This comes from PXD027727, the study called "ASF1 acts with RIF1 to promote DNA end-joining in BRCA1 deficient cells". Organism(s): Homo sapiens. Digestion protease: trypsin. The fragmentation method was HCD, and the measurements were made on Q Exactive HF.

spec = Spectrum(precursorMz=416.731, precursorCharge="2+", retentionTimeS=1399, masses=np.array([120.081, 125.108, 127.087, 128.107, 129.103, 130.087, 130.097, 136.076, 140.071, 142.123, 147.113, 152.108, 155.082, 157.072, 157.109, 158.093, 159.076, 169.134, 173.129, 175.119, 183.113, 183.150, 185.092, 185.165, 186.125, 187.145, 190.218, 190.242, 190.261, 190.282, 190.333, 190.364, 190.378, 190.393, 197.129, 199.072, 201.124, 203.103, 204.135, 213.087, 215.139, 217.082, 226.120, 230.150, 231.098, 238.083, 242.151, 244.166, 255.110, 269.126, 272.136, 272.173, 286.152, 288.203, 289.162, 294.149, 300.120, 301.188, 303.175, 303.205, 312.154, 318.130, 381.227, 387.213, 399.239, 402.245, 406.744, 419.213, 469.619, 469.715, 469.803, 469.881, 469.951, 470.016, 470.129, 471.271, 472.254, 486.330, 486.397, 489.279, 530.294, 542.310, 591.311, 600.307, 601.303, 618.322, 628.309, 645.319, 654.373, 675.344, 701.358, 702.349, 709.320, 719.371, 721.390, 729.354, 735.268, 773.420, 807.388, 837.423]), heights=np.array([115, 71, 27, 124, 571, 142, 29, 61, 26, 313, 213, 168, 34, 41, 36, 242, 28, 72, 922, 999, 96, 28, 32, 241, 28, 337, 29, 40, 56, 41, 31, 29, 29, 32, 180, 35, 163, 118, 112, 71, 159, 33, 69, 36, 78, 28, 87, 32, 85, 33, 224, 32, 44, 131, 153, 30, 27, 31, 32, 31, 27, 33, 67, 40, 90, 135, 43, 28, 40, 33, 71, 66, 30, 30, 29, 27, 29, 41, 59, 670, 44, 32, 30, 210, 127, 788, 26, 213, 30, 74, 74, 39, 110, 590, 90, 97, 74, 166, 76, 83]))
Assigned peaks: 157.109 [y1-H2O] | 158.093 [y1-NH3] | 173.129 [internal-SI-CO] | 175.119 [y1] | 183.113 [internal-SI-H2O] | 187.145 [a2] | 197.129 [b2-H2O] | 199.072 [internal-ES-H2O] | 201.124 [internal-SI] | 203.103 [internal-TE-CO] | 213.087 [internal-TE-H2O] | 215.139 [b2] | 217.082 [internal-ES] | 231.098 [internal-TE] | 272.136 [y2-NH3] | 289.162 [y2] | 300.120 [internal-TES-H2O] | 318.130 [internal-TES] | 402.245 [y3] | 471.271 [y4-H2O] | 472.254 [y4-NH3] | 489.279 [y4] | 600.307 [y5-H2O] | 618.322 [y5] | 701.358 [y6-H2O] | 702.349 [y6-NH3] | 719.371 [y6]
Peptide: LTESINR (almost certain)
PTMs: none
Calculated mass: 831.4450 Da
Matched intensity: 54%
Cleavages seen: 6 of 6
Source protein: DNA replication licensing factor MCM3 (MCM3, P25205)
Protein positions: 768-774
Organism: Homo sapiens
Order not shown by the fragments: none